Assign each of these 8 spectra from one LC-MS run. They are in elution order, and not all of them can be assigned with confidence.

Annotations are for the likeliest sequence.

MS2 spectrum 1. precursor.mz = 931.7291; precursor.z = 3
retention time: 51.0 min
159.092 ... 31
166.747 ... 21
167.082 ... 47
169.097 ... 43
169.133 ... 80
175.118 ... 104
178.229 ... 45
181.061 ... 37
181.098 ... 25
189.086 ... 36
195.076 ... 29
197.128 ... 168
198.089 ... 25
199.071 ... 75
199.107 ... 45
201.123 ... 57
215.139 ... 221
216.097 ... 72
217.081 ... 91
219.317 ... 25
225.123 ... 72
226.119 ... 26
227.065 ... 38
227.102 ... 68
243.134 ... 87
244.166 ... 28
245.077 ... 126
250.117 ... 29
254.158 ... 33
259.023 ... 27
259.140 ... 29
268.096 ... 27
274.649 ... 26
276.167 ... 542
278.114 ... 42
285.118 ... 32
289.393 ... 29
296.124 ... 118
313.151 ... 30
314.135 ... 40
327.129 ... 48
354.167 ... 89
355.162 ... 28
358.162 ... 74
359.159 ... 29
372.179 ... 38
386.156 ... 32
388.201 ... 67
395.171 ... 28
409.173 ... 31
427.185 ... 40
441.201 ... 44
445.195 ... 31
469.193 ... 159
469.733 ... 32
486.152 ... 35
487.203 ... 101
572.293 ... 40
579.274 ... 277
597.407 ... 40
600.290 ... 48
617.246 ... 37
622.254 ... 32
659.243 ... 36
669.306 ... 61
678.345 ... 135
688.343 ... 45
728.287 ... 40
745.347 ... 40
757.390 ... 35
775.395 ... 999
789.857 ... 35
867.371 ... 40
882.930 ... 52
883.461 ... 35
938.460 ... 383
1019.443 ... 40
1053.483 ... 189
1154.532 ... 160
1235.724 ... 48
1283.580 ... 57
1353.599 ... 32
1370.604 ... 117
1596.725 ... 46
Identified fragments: 175.118 [y1] | 276.167 [y2] | 579.274 [y5] | 678.345 [y6] | 775.395 [y7] | 388.201 [y7^2] | 938.460 [y8] | 469.733 [y8^2] | 1053.483 [y9] | 1154.532 [y10] | 1283.580 [y11] | 1370.604 [y12] | 243.134 [b2] | 372.179 [b3] | 487.203 [b4] | 600.290 [b5] | 259.140 [y2-17] | 757.390 [y7-18] | 789.857 [y14-18^2] | 225.123 [b2-18] | 354.167 [b3-18] | 469.193 [b4-18] | 669.306 [b6-18] | 215.139 [a2] | 572.293 [a5] | 169.133 [internal PV-28] | 189.086 [internal ST] | 197.128 [internal PV] | 198.089 [internal SQ-18] | 199.071 [internal ES-18] | 199.107 [internal PE-28] | 201.123 [internal LS] | 216.097 [internal SQ] | 217.081 [internal ES] | 227.065 [internal ED-18] | 227.102 [internal PE] | 245.077 [internal ED] | 296.124 [internal PES-18] | 314.135 [internal PES] | 358.162 [internal IED] | 445.195 [internal EDLS]
Suggested sequence: EIEDLSQSQS[+79.9663]PESETDYPVSTDTR
Probability: 0.70
Could also be: EIEDLSQS[+79.9663]QSPESETDYPVSTDTR [0.15]; EIEDLS[+79.9663]QSQSPESETDYPVSTDTR [0.15]
Observed mass: 2792.165 Da

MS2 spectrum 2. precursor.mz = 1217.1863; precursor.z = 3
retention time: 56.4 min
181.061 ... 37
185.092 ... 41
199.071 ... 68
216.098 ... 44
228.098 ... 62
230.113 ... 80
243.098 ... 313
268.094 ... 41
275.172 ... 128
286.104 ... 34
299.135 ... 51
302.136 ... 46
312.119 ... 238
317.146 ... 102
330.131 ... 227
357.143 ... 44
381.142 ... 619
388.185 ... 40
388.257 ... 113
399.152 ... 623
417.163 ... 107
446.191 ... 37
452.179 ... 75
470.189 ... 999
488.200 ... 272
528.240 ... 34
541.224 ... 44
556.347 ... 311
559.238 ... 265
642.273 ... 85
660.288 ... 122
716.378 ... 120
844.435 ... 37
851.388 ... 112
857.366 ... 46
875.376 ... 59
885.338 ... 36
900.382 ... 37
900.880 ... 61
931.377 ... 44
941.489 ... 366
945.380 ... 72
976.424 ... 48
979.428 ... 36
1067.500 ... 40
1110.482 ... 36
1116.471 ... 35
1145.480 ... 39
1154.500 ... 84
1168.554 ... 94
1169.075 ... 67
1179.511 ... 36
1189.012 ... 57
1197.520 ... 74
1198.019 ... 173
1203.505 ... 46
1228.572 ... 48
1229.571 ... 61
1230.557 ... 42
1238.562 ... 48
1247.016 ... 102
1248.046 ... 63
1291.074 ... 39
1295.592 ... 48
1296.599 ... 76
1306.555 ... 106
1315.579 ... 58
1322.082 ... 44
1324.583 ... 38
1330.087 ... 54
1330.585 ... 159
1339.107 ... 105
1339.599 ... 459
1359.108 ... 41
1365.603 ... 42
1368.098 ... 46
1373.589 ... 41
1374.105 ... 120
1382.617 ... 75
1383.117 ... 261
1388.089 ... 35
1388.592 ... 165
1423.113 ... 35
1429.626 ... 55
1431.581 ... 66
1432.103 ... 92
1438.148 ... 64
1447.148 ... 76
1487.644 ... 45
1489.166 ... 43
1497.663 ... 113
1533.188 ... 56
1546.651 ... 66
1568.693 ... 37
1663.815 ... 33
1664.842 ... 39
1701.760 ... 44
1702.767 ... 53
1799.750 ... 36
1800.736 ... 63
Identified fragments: 275.172 [y3] | 388.257 [y4] | 556.347 [y6] | 716.378 [y7] | 844.435 [y9] | 941.489 [y10] | 446.191 [b5] | 1663.815 [y20-98] | 357.143 [b4-18]
Suggested sequence: AESSAATQS[+79.9663]PSVSSSSSGAEPSALGGGGGS[+79.9663]PGAC[+57.0215]PALGAK
Probability: 0.35
Could also be: AESSAAT[+79.9663]QSPSVSSSSSGAEPSALGGGGGS[+79.9663]PGAC[+57.0215]PALGAK [0.20]; none of these [0.45]
Observed mass: 3648.537 Da

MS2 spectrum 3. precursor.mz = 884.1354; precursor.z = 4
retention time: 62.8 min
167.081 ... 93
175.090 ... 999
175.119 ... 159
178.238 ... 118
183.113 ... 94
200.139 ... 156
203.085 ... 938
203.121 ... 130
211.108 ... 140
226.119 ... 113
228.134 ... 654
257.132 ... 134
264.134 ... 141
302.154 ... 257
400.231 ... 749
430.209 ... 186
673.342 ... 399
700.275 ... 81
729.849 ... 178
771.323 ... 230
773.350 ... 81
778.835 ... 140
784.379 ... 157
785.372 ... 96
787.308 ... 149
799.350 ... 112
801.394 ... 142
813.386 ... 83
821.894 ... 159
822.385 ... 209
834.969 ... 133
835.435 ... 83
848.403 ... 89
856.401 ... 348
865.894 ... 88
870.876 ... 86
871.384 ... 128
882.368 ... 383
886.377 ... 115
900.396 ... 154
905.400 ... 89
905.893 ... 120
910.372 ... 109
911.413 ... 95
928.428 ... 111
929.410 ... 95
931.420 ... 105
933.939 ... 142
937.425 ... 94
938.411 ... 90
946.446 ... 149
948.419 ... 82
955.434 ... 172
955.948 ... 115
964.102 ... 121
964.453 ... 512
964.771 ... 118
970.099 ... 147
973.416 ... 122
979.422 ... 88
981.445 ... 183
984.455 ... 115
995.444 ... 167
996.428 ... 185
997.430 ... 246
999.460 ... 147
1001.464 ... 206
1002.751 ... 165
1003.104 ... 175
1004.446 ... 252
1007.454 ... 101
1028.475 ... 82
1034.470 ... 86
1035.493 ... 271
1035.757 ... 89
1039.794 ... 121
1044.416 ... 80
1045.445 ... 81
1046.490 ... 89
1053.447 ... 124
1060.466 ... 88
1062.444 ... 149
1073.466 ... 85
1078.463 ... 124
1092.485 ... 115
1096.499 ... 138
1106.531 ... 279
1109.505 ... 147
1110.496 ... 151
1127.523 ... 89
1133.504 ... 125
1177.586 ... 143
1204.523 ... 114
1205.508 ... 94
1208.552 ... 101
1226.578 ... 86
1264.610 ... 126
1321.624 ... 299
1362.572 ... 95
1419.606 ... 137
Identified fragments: 175.119 [y1] | 400.231 [y3] | 771.323 [y6] | 1062.444 [y8] | 1204.523 [y10] | 1362.572 [y12] | 1419.606 [y13] | 778.835 [y14^2] | 870.876 [y16^2] | 1053.447 [y19^2] | 973.416 [y26^3] | 203.085 [b2] | 302.154 [b3] | 430.209 [b4] | 1045.445 [b29^3] | 673.342 [y6-98] | 801.394 [y7-98] | 882.368 [y7-17] | 964.453 [y8-98] | 1044.416 [y8-18] | 1035.493 [y9-98] | 1106.531 [y10-98] | 1177.586 [y11-98] | 1264.610 [y12-98] | 1321.624 [y13-98] | 729.849 [y14-98^2] | 773.350 [y15-98^2] | 821.894 [y16-98^2] | 905.400 [y17-98^2] | 1004.446 [y19-98^2] | 1073.466 [b10-18] | 848.403 [b16-98^2] | 175.090 [a2] | 200.139 [internal VQ-28] | 226.119 [internal PQ] | 228.134 [internal VQ] | 871.384 [y16^2+i] | 905.893 [y17-98^2+i]
Suggested sequence: AMVQVSDQTMHSIPTS[+79.9663]PSHGSAAAYQGFS[+79.9663]PQR
Probability: 0.90
Could also be: none
Molecular formula: C143H223N43O54P2S2
Theoretical neutral mass: 3532.4942 Da
Error: +5.2 ppm
Observed mass: 3532.512 Da

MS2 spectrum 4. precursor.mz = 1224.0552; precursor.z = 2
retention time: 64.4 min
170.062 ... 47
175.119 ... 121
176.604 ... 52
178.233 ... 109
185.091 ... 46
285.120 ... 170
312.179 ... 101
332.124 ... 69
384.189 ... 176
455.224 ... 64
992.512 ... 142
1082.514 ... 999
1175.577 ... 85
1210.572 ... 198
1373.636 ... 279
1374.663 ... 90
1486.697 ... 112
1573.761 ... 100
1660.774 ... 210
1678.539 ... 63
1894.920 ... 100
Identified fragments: 175.119 [y1] | 312.179 [y2] | 1082.514 [y9] | 1210.572 [y10] | 1373.636 [y11] | 1486.697 [y12] | 1573.761 [y13] | 1660.774 [y14] | 1894.920 [y16] | 285.120 [b3-98] | 384.189 [b4-98] | 455.224 [b5-98] | 185.091 [internal PS]
Suggested sequence: SNT[+79.9663]VASFSSLYQPSC[+57.0215]QGQLHR
Probability: 0.55
Could also be: S[+79.9663]NTVASFSSLYQPSC[+57.0215]QGQLHR [0.20]; SNTVAS[+79.9663]FSSLYQPSC[+57.0215]QGQLHR [0.15]; none of these [0.10]
Observed mass: 2446.096 Da

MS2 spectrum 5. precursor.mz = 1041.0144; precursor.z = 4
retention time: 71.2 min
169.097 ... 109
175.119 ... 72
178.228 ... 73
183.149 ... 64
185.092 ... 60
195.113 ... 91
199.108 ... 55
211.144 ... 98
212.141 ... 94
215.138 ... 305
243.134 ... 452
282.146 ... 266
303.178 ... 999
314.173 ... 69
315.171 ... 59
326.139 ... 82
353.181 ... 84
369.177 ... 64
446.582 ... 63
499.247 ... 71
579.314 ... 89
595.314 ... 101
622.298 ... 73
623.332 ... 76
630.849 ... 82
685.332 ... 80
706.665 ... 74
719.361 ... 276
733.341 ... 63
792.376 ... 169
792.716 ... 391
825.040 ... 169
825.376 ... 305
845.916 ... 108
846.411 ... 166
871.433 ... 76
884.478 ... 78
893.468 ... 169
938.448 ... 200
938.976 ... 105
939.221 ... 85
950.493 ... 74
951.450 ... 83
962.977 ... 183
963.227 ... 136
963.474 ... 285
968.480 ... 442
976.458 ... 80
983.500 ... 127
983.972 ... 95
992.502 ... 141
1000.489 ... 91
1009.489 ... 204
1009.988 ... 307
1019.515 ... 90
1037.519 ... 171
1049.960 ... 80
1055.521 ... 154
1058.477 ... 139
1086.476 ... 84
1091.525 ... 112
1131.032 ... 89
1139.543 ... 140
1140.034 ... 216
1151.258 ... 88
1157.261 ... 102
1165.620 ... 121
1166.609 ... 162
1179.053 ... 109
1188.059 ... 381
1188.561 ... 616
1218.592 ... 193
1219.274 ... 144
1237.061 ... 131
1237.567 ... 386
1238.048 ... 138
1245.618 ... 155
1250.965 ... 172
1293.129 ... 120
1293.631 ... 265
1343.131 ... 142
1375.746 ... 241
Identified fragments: 175.119 [y1] | 303.178 [y2] | 871.433 [y8] | 968.480 [y9] | 1055.521 [y10] | 719.361 [y13^2] | 1058.477 [y19^2] | 1237.061 [y22^2] | 825.040 [y22^3] | 1218.592 [y35^3] | 243.134 [b2] | 314.173 [b3] | 595.314 [b6] | 951.450 [y9-17] | 1037.519 [y10-18] | 845.916 [y16-98^2] | 1009.489 [y19-98^2] | 1049.960 [y19-17^2] | 1139.543 [y21-98^2] | 1188.059 [y22-98^2] | 1293.129 [y24-98^2] | 884.478 [b19-18^2] | 215.138 [a2] | 282.146 [internal PPS] | 353.181 [internal APPS] | 369.177 [internal PSPS] | 579.314 [internal PPSPSL] | 825.376 [y22^3+i] | 846.411 [y16-98^2+i] | 1009.988 [y19-98^2+i] | 1188.561 [y22-98^2+i] | 1293.631 [y24-98^2+i]
Suggested sequence: LEAPPSPSLGSGLGSKPLPPYPTEPSS[+79.9663]PERSPPSPATDQR
Probability: 0.55
Could also be: LEAPPSPSLGSGLGSKPLPPYPTEPS[+79.9663]SPERSPPSPATDQR [0.30]; none of these [0.15]
Observed mass: 4160.028 Da

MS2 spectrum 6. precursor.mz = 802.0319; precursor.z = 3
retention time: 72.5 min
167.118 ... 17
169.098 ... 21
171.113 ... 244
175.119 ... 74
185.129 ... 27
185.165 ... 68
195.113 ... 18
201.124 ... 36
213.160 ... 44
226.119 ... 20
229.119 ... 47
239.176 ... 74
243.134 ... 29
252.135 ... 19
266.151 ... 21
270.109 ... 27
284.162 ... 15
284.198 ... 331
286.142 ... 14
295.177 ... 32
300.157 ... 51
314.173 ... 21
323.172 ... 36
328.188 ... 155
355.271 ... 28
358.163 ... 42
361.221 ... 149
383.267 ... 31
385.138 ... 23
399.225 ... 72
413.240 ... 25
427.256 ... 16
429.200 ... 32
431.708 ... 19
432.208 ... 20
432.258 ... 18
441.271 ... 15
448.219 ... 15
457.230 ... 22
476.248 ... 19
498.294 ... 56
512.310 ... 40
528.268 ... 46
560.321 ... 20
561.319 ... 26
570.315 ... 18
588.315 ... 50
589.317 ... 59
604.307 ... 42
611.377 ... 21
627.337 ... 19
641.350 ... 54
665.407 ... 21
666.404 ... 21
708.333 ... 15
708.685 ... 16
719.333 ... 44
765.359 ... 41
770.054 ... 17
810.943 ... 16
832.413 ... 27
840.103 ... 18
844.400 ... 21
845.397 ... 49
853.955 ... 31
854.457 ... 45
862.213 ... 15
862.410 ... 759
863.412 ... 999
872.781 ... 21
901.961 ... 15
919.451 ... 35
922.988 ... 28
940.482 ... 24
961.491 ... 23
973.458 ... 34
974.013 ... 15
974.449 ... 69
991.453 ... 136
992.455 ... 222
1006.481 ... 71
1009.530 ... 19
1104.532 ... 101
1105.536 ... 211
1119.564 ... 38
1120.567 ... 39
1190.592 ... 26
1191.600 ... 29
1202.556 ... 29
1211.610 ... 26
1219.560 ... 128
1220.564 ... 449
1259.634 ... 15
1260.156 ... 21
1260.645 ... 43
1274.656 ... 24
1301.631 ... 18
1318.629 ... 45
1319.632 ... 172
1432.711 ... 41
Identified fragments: 175.119 [y1] | 266.151 [y5^2] | 588.315 [y6] | 328.188 [b3] | 286.142 [y6-17^2]
Suggested sequence: DVLGSEREQHLGC[+57.0215]GT[+79.9663]PGLEGGR
Probability: 0.55
Could also be: none of these [0.45]
Observed mass: 2403.074 Da
Another precursor seems to contribute: AVLVDLEPGTMDSVR, charge 2, m/z 801.42; its peaks: 171.113 [b2] | 284.198 [b3] | 361.221 [y3] | 383.267 [b4] | 476.248 [y4] | 498.294 [b5] | 611.377 [b6] | 708.333 [y6] | 765.359 [y7] | 862.410 [y8] | 991.453 [y9] | 1104.532 [y10] | 1219.560 [y11] | 1318.629 [y12]

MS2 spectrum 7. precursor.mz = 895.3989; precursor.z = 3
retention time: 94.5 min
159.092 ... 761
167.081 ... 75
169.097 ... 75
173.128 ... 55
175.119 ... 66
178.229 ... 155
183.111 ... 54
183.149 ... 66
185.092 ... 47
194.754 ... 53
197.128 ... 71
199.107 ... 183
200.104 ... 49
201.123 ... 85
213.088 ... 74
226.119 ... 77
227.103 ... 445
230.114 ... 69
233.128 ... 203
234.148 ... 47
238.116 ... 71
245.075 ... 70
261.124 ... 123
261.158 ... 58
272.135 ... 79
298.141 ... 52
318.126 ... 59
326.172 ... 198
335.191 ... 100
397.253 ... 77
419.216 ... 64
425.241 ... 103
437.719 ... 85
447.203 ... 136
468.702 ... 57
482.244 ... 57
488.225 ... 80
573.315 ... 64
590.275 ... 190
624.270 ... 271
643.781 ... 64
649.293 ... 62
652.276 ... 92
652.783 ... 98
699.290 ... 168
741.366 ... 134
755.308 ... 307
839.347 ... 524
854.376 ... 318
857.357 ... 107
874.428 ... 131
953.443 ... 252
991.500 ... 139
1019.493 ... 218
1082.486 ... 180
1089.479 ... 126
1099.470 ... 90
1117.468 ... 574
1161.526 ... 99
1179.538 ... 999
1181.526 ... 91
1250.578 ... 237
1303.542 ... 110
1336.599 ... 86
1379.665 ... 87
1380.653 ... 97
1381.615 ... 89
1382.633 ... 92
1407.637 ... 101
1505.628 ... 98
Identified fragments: 234.148 [y2] | 335.191 [y3] | 624.270 [y5] | 755.308 [y6] | 854.376 [y7] | 953.443 [y8] | 1082.486 [y9] | 1179.538 [y10] | 590.275 [y10^2] | 1250.578 [y11] | 1381.615 [y12] | 272.135 [b2] | 699.290 [b5] | 857.357 [b7] | 1117.468 [b9] | 1303.542 [b10] | 652.276 [b10^2] | 1505.628 [b12] | 159.092 [y3-18^2] | 447.203 [y4-17] | 1161.526 [y10-18] | 488.225 [b4-98] | 839.347 [b7-18] | 468.702 [b8-18^2] | 1019.493 [b9-98] | 1099.470 [b9-18] | 1336.599 [b11-98] | 1407.637 [b12-98] | 1089.479 [a9] | 169.097 [internal AP] | 199.107 [internal TP] | 227.103 [internal PE] | 233.128 [internal PY-28] | 261.124 [internal PY] | 261.158 [internal FI] | 298.141 [internal APE] | 318.126 [internal WM] | 326.172 [internal PEV] | 425.241 [internal PEVV] | 652.783 [b10^2+i]
Suggested sequence: RDS[+79.9663]FIGTPYWMAPEVVMC[+57.0215]ETSK
Probability: 0.90
Could also be: none
Molecular formula: C115H175N28O38PS3
Theoretical neutral mass: 2683.1522 Da
Error: +8.4 ppm
Observed mass: 2683.175 Da

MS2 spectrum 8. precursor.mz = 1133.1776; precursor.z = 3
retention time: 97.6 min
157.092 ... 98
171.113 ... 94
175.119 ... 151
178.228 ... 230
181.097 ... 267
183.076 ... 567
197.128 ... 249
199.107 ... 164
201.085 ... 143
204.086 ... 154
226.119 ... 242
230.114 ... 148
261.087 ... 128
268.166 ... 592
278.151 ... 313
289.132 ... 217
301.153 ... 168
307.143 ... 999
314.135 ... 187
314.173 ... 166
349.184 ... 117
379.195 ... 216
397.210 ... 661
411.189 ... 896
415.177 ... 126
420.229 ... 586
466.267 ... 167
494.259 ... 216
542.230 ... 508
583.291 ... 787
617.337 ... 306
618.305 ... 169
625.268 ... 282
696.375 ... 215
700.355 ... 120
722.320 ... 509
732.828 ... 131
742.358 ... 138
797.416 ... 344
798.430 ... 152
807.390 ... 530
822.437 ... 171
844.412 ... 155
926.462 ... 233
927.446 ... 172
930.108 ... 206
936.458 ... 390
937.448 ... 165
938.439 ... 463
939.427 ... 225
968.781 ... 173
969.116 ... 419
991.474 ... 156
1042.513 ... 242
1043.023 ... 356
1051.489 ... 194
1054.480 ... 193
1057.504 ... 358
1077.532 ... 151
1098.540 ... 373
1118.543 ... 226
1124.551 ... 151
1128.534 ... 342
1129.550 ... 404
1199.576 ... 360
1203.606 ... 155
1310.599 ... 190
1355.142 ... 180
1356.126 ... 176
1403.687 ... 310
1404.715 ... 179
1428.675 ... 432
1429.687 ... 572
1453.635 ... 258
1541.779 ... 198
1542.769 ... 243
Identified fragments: 307.143 [y2] | 420.229 [y3] | 583.291 [y4] | 696.375 [y5] | 797.416 [y6] | 926.462 [y7] | 1057.504 [y8] | 1128.534 [y9] | 1199.576 [y10] | 1428.675 [y12] | 1541.779 [y13] | 1042.513 [y18^2] | 201.085 [b2] | 314.173 [b3] | 289.132 [y2-18] | 1310.599 [y11-17] | 183.076 [b2-18] | 397.210 [b4-98] | 494.259 [b5-98] | 807.390 [b8-98] | 938.439 [b9-98] | 301.153 [internal TQA] | 314.135 [internal PTD] | 411.189 [internal PPTD] | 542.230 [internal PPTDM] | 1043.023 [y18^2+i] | 1429.687 [y12+i]
Suggested sequence: [+42.0106]-SALT[+79.9663]PPTDMPT[+79.9663]PTTDKITQAAMETIYLC[+57.0215]K
Probability: 0.90
Could also be: none
Molecular formula: C140H231N33O54P2S3
Theoretical neutral mass: 3396.4982 Da
Error: +3.8 ppm
Observed mass: 3396.511 Da

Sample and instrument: The analysed material came from Mus musculus. Experimental condition: strain: C57; material: sensorimotor cortex homogenate; treatment: monomeric alpha-synuclein (control); time: 3 months post-injection; extract: phosphopeptide enrichment (PolyMAC). The digestion used trypsin. Instrument used: Orbitrap Fusion Lumos. Fragmentation used: HCD.